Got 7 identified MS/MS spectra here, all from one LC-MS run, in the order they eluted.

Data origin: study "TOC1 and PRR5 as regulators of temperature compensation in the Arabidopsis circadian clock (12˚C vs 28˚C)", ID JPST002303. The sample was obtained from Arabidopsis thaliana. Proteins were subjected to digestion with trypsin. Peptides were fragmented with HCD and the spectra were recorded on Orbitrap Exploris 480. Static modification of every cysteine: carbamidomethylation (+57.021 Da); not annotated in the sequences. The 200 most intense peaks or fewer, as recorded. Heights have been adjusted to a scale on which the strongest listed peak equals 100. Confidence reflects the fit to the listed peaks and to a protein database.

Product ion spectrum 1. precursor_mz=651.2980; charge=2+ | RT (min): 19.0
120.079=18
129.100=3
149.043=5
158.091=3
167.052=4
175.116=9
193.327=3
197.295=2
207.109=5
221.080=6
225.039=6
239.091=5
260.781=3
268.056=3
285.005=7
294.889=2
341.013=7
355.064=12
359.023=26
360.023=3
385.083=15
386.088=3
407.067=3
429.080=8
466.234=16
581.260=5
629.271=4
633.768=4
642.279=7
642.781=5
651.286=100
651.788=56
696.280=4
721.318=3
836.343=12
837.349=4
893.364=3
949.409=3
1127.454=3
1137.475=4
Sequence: FSTNRDDGSFR
Estimated probability: 90%
Other possibilities: -
Elemental formula: C54H80N18O20
Precursor error: +1.4 ppm
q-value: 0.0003
Identified fragments: 120.079: Imm-F, 158.091: y1-NH3, 175.116: y1, 207.109: a2, 466.234: y4, 581.260: y5, 642.279: precursor-H2O^2+, 642.781: precursor-H2O^2+ isotope, 651.286: precursor^2+, 651.788: precursor^2+ isotope, 696.280: y6, 721.318: b6, 836.343: b7, 837.349: b7 isotope, 893.364: b8, 1127.454: b10, 1137.475: y10-NH3

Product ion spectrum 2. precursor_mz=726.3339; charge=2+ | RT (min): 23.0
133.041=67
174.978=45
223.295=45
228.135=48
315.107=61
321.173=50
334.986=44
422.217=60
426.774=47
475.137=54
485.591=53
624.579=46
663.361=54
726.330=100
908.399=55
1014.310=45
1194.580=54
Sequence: CPGCQSVQLTSSK
Estimated probability: 99%
Other possibilities: -
Elemental formula: C57H98N18O22S2
Precursor error: -0.8 ppm
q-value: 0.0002
Identified fragments: 133.041: a1, 315.107: b3, 321.173: y3, 422.217: y4, 475.137: b4, 663.361: y6, 726.330: precursor^2+, 1194.580: y11

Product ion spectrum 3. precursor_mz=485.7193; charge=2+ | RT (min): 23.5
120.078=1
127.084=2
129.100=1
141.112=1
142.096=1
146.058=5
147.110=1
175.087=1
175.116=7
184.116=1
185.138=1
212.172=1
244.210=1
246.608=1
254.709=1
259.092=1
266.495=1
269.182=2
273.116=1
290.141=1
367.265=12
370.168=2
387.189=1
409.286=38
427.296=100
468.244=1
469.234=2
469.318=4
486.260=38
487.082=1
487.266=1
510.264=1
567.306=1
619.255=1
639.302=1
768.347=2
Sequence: AMEEFTSR
Estimated probability: 90%
Other possibilities: -
Elemental formula: C40H63N11O15S
Precursor error: +1.5 ppm
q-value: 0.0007
Identified fragments: 120.078: Imm-F, 175.087: a2, 175.116: y1, 510.264: y4, 639.302: y5, 768.347: y6

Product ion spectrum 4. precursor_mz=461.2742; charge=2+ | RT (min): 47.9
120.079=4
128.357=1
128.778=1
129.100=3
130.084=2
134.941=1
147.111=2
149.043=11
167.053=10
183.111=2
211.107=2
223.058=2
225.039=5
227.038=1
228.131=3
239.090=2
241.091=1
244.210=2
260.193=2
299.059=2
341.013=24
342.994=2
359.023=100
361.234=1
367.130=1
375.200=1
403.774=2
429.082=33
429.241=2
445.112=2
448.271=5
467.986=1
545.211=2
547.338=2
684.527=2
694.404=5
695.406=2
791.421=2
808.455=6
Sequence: INFVSTLK
Estimated probability: 90%
Other possibilities: -
Elemental formula: C43H72N10O12
Precursor error: +0.8 ppm
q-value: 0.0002
Identified fragments: 120.079: Imm-F, 129.100: y1-H2O, 130.084: y1-NH3, 147.111: y1, 211.107: b2-NH3, 228.131: b2, 260.193: y2, 361.234: y3, 375.200: b3, 448.271: y4, 547.338: y5, 694.404: y6, 695.406: y6 isotope, 791.421: y7-NH3, 808.455: y7

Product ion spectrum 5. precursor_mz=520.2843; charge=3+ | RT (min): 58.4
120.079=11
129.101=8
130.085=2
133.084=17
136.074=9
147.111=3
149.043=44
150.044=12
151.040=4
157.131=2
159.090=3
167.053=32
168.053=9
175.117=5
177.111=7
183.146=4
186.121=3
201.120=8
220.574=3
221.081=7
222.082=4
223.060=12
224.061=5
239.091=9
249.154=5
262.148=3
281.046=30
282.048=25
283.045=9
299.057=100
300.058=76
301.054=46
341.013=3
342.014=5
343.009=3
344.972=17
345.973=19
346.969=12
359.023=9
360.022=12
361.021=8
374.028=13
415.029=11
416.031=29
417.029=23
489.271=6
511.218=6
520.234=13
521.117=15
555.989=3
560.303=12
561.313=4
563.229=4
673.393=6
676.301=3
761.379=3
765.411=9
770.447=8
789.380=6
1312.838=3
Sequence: EQDRFLPIANISR
Estimated probability: 90%
Other possibilities: -
Elemental formula: C68H111N21O21
Precursor error: +3.0 ppm
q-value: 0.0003
Identified fragments: 120.079: Imm-F, 175.117: y1, 262.148: y2, 489.271: y4, 511.218: b4-H2O, 560.303: y5, 673.393: y6, 676.301: b5, 770.447: y7, 789.380: b6

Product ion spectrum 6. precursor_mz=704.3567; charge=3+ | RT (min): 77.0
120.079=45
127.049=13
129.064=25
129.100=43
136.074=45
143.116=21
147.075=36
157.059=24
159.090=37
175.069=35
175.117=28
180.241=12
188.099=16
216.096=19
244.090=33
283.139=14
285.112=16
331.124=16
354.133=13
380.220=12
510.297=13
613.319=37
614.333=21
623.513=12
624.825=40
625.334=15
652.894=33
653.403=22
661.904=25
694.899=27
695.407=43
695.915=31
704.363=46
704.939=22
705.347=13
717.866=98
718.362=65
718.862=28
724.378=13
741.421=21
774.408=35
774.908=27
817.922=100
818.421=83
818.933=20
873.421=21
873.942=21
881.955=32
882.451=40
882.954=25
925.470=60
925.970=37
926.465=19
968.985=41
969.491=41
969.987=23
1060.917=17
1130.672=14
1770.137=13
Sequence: SSSSQSIWGGDREFLSIVR
Estimated probability: 90%
Other possibilities: -
Elemental formula: C91H143N27O31
Precursor error: +1.9 ppm
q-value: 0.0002
Identified fragments: 120.079: Imm-F, 147.075: a2, 157.059: b2-H2O, 159.090: Imm-W, 175.069: b2, 175.117: y1, 188.099: int. SQ-CO, 216.096: int. SQ, 244.090: b3-H2O, 331.124: b4-H2O, 510.297: y8^2+, 624.825: y11^2+, 717.866: y12^2+, 718.362: y12^2+ isotope, 718.862: y12^2+ 2nd isotope, 774.408: y13^2+, 774.908: y13^2+ isotope, 817.922: y14^2+, 818.421: y14^2+ isotope, 881.955: y15^2+, 882.451: y15^2+ isotope, 882.954: y15^2+ 2nd isotope, 925.470: y16^2+, 925.970: y16^2+ isotope, 926.465: y16^2+ 2nd isotope, 968.985: y17^2+, 969.491: y17^2+ isotope, 969.987: y17^2+ 2nd isotope

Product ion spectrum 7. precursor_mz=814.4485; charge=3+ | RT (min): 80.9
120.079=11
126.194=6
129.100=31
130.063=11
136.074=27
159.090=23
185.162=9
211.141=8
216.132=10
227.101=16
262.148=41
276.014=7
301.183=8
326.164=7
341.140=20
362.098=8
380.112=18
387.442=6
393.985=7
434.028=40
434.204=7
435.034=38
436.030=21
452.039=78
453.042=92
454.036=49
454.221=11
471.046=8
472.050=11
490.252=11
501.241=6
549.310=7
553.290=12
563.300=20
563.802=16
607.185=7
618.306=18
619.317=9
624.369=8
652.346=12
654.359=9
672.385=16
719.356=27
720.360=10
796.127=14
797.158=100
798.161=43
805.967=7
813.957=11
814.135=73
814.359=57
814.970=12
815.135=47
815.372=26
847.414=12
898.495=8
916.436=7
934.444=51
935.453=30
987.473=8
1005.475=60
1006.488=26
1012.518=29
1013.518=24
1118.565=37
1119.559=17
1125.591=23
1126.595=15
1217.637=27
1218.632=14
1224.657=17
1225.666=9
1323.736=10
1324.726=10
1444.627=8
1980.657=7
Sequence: SKLETLPENIVVIASQTQLDSR
Estimated probability: 90%
Other possibilities: -
Elemental formula: C105H181N29O37
Precursor error: +2.6 ppm
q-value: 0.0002
Protein match: AAA+ ATPase domain-containing protein (At4g02480, A0A178UYB6)
Identified fragments: 216.132: b2, 262.148: y2, 341.140: int. PEN, 454.221: int. LPEN, 490.252: y4, 553.290: int. PENIV, 563.300: b10^2+, 563.802: b10^2+ isotope, 672.385: b6, 719.356: y6, 720.360: y6 isotope, 847.414: y7, 916.436: y8-H2O, 934.444: y8, 935.453: y8 isotope, 987.473: y9-H2O, 1005.475: y9, 1012.518: b9, 1013.518: b9 isotope, 1118.565: y10, 1119.559: y10 isotope, 1125.591: b21-NH3^2+, 1217.637: y11, 1218.632: y11 isotope, 1224.657: b11, 1225.666: b11 isotope, 1323.736: b12